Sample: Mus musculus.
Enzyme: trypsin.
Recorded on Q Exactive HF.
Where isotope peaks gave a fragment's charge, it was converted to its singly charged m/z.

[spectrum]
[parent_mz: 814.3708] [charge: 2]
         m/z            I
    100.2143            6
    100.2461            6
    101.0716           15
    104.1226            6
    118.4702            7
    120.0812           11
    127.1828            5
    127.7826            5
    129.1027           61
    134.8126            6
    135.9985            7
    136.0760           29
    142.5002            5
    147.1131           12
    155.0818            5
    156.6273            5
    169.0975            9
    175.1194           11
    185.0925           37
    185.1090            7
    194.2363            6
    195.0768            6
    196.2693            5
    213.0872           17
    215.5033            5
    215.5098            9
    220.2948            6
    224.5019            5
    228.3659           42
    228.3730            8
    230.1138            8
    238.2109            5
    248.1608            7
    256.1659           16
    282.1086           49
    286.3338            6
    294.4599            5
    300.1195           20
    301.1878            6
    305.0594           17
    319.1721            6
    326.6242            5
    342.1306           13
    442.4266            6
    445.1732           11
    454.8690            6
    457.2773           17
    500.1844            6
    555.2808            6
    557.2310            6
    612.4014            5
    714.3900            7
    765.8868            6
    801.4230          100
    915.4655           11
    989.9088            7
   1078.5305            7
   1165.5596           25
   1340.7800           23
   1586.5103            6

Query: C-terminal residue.
Arginine, symbol R.

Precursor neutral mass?
Result 1626.727 Da; calc: (m/z − 1.00728) × 2.

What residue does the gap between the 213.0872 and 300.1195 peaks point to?
The observed gap, 87.0323, agrees with the residue mass of serine (S), 87.0320.

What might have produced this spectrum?
1. DPSYSYNPSGQGLSR	secure, 99%

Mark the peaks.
{"y1": 175.1194, "y8": 801.4230, "y9": 915.4655, "y10": 1078.5305, "y11": 1165.5596, "b2": 213.0872, "b3": 300.1195, "b2-H2O": 195.0768, "b3-H2O": 282.1086, "b4-H2O": 445.1732, "a2": 185.0925, "immonium Q": 101.0716, "immonium Y": 136.0760}

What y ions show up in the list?
y1, y8, y9, y10 and y11.